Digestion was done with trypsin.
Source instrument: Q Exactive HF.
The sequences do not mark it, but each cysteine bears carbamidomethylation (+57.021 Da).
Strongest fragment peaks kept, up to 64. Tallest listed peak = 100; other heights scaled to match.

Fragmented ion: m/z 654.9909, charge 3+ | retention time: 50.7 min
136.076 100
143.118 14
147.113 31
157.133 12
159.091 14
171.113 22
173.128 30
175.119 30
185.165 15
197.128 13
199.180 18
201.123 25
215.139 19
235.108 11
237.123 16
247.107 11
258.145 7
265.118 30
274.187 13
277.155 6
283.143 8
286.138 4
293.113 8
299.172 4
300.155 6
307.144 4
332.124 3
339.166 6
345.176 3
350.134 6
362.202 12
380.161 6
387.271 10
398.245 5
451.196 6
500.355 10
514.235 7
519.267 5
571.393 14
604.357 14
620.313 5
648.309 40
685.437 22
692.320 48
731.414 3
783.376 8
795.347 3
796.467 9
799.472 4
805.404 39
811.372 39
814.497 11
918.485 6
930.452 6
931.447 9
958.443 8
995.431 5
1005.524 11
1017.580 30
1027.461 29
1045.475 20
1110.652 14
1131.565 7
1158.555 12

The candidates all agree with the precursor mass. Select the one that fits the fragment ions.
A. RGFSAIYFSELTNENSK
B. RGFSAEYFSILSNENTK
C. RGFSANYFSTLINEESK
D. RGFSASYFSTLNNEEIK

Answer: B
For the b and y ions, the match counts are 5 for A, 12 for B, 2 for C and 2 for D.

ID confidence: 99%
Fragment annotation: 136.076 imm. Y; 147.113 y_1+; 173.128 int. SI-CO; 201.123 int. SI; 235.108 int. FS; 237.123 y_4-H2O++; 265.118 int. EY-CO; 293.113 int. EY; 345.176 y_3-NH3+; 362.202 y_3+; 514.235 b_9-H2O++; 519.267 b_5+; 620.313 a_6+; 648.309 b_6+; 692.320 y_6+; 783.376 a_7+; 805.404 y_7+; 811.372 b_7+; 918.485 y_8+; 958.443 b_8+; 1005.524 y_9+; 1027.461 b_9-H2O+; 1045.475 b_9+; 1158.555 b_10+